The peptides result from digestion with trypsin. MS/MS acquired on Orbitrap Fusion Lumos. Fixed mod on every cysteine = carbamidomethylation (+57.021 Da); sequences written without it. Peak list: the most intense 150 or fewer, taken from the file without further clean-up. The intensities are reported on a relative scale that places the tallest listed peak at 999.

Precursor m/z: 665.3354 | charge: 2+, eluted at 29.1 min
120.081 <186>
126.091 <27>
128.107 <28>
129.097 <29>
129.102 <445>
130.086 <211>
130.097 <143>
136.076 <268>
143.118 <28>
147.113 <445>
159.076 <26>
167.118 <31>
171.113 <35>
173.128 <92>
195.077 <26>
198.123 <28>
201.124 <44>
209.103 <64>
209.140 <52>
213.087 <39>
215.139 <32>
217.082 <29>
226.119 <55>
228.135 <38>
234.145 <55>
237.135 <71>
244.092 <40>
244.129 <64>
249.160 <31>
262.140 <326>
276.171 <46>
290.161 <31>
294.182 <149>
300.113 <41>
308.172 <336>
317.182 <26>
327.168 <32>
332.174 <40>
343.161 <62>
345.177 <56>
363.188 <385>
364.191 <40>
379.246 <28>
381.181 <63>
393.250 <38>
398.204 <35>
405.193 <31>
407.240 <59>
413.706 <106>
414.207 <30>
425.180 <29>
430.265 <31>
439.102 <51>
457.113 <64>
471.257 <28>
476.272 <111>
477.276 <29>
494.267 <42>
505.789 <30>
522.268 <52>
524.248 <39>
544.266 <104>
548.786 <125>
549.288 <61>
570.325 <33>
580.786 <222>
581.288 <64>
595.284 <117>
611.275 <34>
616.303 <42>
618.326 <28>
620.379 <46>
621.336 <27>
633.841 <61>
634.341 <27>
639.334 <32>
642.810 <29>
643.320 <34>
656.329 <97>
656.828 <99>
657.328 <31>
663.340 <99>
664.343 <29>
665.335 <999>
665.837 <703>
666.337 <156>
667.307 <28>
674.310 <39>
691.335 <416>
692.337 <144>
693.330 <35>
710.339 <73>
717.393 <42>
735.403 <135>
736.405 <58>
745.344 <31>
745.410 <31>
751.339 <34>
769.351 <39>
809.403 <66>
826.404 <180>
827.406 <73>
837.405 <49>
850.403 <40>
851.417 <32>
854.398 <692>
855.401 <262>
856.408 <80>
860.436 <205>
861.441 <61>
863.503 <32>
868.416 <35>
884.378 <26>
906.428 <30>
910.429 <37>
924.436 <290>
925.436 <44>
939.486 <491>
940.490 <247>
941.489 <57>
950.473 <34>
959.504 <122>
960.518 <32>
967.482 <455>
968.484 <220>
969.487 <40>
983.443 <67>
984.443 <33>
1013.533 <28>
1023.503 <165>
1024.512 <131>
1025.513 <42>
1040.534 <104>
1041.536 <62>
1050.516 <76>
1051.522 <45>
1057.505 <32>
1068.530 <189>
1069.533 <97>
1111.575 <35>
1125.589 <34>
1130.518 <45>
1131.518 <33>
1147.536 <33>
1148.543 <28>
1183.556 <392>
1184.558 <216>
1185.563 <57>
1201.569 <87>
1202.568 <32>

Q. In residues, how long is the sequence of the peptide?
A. 10 residues long.

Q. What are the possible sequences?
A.
  CRLNFYITDK	near certain

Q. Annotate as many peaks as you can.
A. {"665.335": "parent(2+)", "665.837": "parent(2+) iso1", "854.398": "b6", "939.486": "a7", "967.482": "b7", "129.102": "y1-H2O", "147.113": "y1", "691.335": "b5", "1183.556": "b9", "363.188": "y3", "262.140": "y2", "136.076": "Y immonium", "855.401": "b6 iso1", "940.490": "a7 iso1", "968.484": "b7 iso1", "130.086": "y1-NH3", "1068.530": "b8", "120.081": "F immonium", "826.404": "a6", "666.337": "parent(2+) iso2", "692.337": "b5 iso1", "476.272": "y4", "544.266": "b4", "1040.534": "a8", "663.340": "a5", "656.828": "parent-NH3(2+)", "656.329": "parent-H2O(2+)", "1069.533": "b8 iso1", "856.408": "b6 iso2", "1050.516": "b8-H2O", "827.406": "a6 iso1", "244.129": "y2-H2O", "1041.536": "a8 iso1", "941.489": "a7 iso2", "345.177": "y3-H2O", "1051.522": "b8-H2O iso1", "300.113": "b2-NH3", "364.191": "y3 iso1", "969.487": "b7 iso2", "674.310": "b5-NH3", "228.135": "LN internal", "639.334": "y5", "215.139": "IT internal", "657.328": "parent-NH3(2+) iso1", "217.082": "TD internal", "664.343": "a5 iso1", "425.180": "NFY internal", "477.276": "y4 iso1", "1013.533": "y8"}
Probably mixed in: VAHVDVSEIM[Oxidation]SK [z=2] - b2 171.113, y2 234.145, b3 308.172, y3 381.181, b4 407.240, y4 494.267, b5 522.268, b6 621.336, y6 710.339, y7 809.403, b8 837.405, y8 924.436, y9 1023.503, b11 1184.558